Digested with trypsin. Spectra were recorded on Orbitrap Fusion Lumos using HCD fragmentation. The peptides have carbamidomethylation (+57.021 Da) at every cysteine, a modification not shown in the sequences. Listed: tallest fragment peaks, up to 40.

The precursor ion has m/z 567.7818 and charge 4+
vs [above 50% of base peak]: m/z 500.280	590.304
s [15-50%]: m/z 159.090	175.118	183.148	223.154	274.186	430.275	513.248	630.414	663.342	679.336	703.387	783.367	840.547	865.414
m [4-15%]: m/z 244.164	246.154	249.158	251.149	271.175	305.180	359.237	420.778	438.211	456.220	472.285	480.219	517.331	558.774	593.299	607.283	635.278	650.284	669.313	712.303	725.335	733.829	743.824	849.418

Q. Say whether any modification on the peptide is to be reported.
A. No reportable modification.

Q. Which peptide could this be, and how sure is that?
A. HINDLYGHSKGDEVLCALAR
Estimated probability: 99%

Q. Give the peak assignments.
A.
* 175.118 = y1
* 246.154 = y2
* 359.237 = y3
* 430.275 = y4
* 590.304 = y5
* 703.387 = y6
* 251.149 = b2
* 480.219 = b4
* 593.299 = b5
* 669.313 = b12(2+)
* 733.829 = b13(2+)
* 783.367 = b14(2+)
* 223.154 = a2